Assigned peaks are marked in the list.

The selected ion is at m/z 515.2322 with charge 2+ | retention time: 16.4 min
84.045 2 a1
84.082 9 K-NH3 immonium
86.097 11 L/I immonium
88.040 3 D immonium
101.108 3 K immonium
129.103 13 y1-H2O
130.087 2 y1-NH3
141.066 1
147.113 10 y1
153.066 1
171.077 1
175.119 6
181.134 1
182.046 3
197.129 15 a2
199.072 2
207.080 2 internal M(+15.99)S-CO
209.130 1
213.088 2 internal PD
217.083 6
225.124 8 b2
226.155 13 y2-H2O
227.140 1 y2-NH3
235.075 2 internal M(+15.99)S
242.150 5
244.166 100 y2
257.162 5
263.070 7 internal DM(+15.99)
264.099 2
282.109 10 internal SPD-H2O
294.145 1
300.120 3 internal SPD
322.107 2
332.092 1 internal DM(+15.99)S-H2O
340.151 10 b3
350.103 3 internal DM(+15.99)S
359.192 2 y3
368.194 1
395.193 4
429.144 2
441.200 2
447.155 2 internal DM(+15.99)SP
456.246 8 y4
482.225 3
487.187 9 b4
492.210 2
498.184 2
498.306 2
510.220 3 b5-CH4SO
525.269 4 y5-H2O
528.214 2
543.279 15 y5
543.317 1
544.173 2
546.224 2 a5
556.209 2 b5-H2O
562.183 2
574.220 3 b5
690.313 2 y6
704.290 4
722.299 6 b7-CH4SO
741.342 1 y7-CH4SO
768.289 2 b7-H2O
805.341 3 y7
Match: (-17.03)-QLDM(+15.99)SPDPK
Probability: 0.99
Alternative assignments: none
PTMs: cyclisation to pyroglutamate on the N-terminus and oxidation on M4
Chemical formula: C43H68N10O17S
Calculated monoisotopic mass: 1028.4485 Da
Error: +1.3 ppm
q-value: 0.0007
Precursor neutral mass: 1028.450 Da
Residues the ladder does not order: Q1-L2

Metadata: The sample was prepared from Homo sapiens. Sample details: material: pulmonary fibroblasts; fraction: gel band 1; extract: silver-stained gel band, in-gel tryptic digest. The digestion used trypsin. How were the spectra acquired? On Orbitrap Eclipse, using HCD.